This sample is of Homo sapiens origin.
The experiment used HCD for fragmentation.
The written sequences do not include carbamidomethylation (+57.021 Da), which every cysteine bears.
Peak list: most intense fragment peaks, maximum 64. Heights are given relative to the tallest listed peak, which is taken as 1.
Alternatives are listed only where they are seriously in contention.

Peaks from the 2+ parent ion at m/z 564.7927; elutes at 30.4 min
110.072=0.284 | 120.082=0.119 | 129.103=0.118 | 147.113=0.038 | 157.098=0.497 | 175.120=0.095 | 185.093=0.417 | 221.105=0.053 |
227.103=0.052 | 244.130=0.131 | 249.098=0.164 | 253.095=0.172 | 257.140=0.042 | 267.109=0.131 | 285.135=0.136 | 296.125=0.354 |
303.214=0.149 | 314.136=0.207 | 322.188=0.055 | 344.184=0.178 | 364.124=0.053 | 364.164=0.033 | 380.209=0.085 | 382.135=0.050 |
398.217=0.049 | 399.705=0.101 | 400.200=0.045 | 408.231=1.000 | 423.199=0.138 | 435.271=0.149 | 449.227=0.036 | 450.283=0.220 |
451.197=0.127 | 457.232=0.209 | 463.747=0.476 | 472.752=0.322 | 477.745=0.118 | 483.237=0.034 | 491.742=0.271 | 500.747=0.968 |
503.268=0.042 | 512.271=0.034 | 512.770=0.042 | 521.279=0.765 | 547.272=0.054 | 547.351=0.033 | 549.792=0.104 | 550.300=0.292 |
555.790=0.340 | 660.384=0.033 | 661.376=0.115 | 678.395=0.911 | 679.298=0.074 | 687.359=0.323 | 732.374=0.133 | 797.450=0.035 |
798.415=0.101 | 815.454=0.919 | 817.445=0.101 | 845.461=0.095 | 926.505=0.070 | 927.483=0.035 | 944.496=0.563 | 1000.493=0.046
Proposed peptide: SPEHDIFRK
Conf.: confident, 99%
PTMs: none; Calculated mass: 1127.5724 Da; Error: -1.3 ppm; Backbone bonds with an ion: 7 of 8; Protein's organism: Homo sapiens; Measured neutral mass: 1127.571 Da; Residues whose order the peaks leave open: D5-I6
What each peak is: 147.113 y1; 303.214 y2; 450.283 y3; 678.395 y5; 815.454 y6; 408.231 y6(2+); 944.496 y7; 472.752 y7(2+); 521.279 y8(2+); 185.093 b2; 314.136 b3; 451.197 b4; 491.742 b8(2+); 129.103 y1-18; 660.384 y5-18; 797.450 y6-18; 463.747 y7-18(2+); 512.271 y8-18(2+); 512.770 y8-17(2+); 296.125 b3-18; 157.098 a2; 423.199 a4; 555.790 prec-18(2+); 227.103 internal-PE; 249.098 internal-EH-18; 253.095 internal-HD; 267.109 internal-EH; 364.124 internal-EHD-18; 364.164 internal-PEH; 382.135 internal-EHD; 110.072 H immonium; 120.082 F immonium